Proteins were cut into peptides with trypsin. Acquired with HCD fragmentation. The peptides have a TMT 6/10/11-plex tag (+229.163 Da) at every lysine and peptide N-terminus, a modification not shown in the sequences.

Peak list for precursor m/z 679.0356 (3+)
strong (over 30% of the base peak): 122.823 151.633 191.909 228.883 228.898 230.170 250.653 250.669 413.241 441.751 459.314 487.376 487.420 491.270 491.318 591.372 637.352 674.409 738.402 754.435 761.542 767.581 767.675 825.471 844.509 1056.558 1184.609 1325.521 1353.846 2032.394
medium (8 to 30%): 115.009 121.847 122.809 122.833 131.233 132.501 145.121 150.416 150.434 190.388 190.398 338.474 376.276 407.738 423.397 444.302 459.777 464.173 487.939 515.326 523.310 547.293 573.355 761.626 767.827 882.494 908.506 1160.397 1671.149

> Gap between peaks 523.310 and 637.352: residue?
The gap is 114.042, which matches asparagine (N), residue mass 114.043.

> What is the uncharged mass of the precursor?
By the relation M = (m/z − 1.00728) × 3, M is 2034.085 Da.

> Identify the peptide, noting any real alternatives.
1. TLFYAGSSAGITNM[Oxidation]K (prob. 99%)

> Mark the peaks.
674.409 = y4-CH4SO; 754.435 = b4; 738.402 = y4; 1184.609 = b10; 591.372 = b3; 637.352 = y3; 844.509 = y6-CH4SO; 230.170 = cleaved tag; 1056.558 = b8; 459.314 = y2-CH4SO; 825.471 = b5; 573.355 = b3-H2O; 908.506 = y6; 882.494 = b6; 444.302 = b2; 523.310 = y2; 376.276 = y1

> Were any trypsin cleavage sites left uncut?
No site was missed.

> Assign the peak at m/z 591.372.
Peak at m/z 591.372, assigned b3: the first 3 residues (TLF), charge 1+.

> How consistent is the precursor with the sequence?
A theoretical m/z of 679.0360 puts the error at -0.6 ppm.

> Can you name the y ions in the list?
y1, y2, y3, y4 and y6.